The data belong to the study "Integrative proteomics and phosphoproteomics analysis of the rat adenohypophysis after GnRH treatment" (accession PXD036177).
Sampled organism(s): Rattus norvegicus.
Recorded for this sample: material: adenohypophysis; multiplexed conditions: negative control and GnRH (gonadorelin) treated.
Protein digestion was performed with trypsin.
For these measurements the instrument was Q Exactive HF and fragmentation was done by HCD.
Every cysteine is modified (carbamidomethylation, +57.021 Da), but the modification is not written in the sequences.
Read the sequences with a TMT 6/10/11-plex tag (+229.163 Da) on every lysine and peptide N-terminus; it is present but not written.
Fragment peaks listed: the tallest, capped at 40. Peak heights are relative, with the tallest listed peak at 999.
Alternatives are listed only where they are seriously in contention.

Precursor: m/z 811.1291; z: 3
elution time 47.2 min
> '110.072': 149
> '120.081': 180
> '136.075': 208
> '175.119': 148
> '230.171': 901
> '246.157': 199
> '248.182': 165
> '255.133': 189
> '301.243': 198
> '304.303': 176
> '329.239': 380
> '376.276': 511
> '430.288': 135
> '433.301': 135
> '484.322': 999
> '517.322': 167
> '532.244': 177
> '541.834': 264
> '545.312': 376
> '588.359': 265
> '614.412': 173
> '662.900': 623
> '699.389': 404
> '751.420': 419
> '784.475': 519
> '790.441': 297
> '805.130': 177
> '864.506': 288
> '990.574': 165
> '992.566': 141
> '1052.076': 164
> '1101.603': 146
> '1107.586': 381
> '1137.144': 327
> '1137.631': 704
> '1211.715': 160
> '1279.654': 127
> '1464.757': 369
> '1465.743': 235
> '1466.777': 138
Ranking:
#1 VTSAYLQDIEDAYKK 0.99
Molecular formula: C102[13C]12H182N21[15N]3O33
Monoisotopic mass: 2430.3615 Da
Precursor mass error: +1.6 ppm
Share of listed intensity explained: 57%
Precursor neutral mass: 2430.365 Da
Order not shown by the fragments: A12-K14
Peak labels: 136.075: imm Y, 230.171: tag ion, 301.243: a1+, 329.239: b1+, 376.276: y1+, 430.288: b2+, 484.322: y4++, 517.322: b3+, 541.834: y5++, 588.359: b4+, 662.900: y7++, 751.420: b5+, 805.130: p-H2O+++, 864.506: b6+, 992.566: b7+, 1052.076: y14++, 1107.586: b8+, 1211.715: y6+, 1464.757: b11+